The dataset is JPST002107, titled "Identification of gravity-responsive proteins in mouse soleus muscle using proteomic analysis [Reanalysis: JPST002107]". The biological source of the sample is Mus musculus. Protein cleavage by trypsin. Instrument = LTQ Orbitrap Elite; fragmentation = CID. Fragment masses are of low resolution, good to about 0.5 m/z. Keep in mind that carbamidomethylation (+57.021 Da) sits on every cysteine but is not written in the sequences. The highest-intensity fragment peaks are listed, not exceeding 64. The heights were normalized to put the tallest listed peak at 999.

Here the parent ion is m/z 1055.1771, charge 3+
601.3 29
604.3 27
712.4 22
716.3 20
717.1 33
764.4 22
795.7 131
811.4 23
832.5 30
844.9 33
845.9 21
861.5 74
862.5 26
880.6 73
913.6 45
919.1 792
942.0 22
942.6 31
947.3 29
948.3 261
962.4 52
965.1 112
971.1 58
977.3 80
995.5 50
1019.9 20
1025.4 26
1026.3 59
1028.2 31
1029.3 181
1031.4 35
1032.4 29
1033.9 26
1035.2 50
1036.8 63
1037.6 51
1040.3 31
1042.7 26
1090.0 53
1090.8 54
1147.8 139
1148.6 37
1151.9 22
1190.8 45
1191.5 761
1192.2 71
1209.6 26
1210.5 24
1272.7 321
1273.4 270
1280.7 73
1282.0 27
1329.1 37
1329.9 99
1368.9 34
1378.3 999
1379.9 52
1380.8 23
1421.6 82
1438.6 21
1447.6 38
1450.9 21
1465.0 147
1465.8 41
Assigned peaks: 861.5 -> y7; 795.7 -> y14 2+; 844.9 -> y15 2+; 1026.3 -> y18 2+; 1090.0 -> y19 2+; 1147.8 -> y20 2+; 1191.5 -> y21 2+; 1272.7 -> y22 2+; 1329.1 -> y23 2+; 919.1 -> y24 3+; 1421.6 -> y25 2+; 948.3 -> y25 3+; 1465.0 -> y26 2+; 601.3 -> b6-H2O; 862.5 -> y7 isotope
Ranked matches:
- AYSSPLYSDQQYAVSAANRNDPVFETLR at M+1 - very low
- AYSSPLYSDQQYAVSAANRN[+0.9840]DPVFETLR - very low
- AYSSPLYSDQ[+0.9840]QYAVSAANRNDPVFETLR - very low
- AYSSPLYSDQQ[+0.9840]YAVSAANRNDPVFETLR - very low
A deamidated peptide is hard to tell from a heavier isotope of the unmodified one.
Protein's organism: Mus musculus
Measured neutral mass: 3162.509 Da (M+1 peak)